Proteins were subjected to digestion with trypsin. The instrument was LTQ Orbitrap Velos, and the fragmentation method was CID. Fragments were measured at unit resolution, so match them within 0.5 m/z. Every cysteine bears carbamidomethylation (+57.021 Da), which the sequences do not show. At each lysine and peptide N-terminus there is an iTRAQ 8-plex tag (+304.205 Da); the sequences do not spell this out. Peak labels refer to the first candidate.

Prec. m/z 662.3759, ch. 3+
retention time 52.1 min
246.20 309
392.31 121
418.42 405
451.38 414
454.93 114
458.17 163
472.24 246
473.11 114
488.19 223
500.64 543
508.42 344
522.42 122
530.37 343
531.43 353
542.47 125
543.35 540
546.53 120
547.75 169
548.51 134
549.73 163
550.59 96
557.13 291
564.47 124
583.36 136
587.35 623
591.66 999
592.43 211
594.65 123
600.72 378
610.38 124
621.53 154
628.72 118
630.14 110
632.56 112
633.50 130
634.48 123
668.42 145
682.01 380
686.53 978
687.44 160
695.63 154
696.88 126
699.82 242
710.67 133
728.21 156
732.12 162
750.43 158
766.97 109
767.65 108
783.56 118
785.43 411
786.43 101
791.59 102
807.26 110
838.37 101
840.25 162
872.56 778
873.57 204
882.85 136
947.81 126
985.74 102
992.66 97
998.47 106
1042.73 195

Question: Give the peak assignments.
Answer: 246.20 = y2, 488.19 = y4, 587.35 = y5, 686.53 = y6, 785.43 = y7, 872.56 = y8, 985.74 = y9, 1042.73 = y10, 728.21 = y13^2+, 418.42 = b1, 531.43 = b2, 783.56 = b4, 392.31 = b4^2+, 472.24 = b5^2+, 600.72 = b8^2+, 699.82 = b10^2+, 668.42 = b3 or y6-18, 687.44 = y6 13C, 786.43 = y7 13C, 873.57 = y8 13C

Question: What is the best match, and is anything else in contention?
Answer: LLHDCGLSVVVLEAR [99%]

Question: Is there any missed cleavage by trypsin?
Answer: Missed sites: 0.